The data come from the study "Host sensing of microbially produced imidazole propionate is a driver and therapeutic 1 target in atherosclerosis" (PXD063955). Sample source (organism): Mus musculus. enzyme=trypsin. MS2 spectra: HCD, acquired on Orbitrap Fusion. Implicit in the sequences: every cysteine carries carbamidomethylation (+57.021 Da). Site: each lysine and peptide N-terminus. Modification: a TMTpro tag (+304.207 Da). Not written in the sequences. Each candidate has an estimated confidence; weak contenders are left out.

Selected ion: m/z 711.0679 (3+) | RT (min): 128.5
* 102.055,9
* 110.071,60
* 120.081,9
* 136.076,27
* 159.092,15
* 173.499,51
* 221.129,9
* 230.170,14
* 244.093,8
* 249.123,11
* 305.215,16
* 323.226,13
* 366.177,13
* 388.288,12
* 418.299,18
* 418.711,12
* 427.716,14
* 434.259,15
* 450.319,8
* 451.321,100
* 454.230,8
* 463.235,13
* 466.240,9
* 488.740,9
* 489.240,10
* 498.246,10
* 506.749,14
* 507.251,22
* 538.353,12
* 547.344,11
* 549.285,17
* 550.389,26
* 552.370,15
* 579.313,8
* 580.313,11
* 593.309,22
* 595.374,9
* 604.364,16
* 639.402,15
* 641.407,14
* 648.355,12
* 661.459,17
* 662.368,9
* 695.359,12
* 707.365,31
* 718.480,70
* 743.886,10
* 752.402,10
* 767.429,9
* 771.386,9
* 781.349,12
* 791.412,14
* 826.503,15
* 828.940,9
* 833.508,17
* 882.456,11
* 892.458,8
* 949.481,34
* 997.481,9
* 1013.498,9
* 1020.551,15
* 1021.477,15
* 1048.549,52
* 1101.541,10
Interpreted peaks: 451.32 (y1 +K), 550.39 (y2 +V), 718.48 (y4 +PA), 833.51 (y5 +D), 434.26 (b1 +E), 549.29 (b2 +D), 662.37 (b3 +L), 791.41 (b4 +E), 892.46 (b5 +T), 949.48 (b6 +G), 1048.55 (b7 +V), 593.31 (b8++ +H), 707.37 (b10++ +LD), 1020.55 (a7), 366.18 (int HLD), 102.06 (immonium E), 110.07 (immonium H), 305.22 (intact tag)
First choice: EDLETGVHLDPAVK, secure, 99%
PTMs: only the fixed ones; Elemental formula: C82[13C]14H157N19[15N]4O30; Monoisotopic mass: 2130.1818 Da; Precursor mass error: +0.0 ppm; Explained intensity: 47%; Measured neutral mass: 2130.182 Da; Stretches of unproven order: P11-A12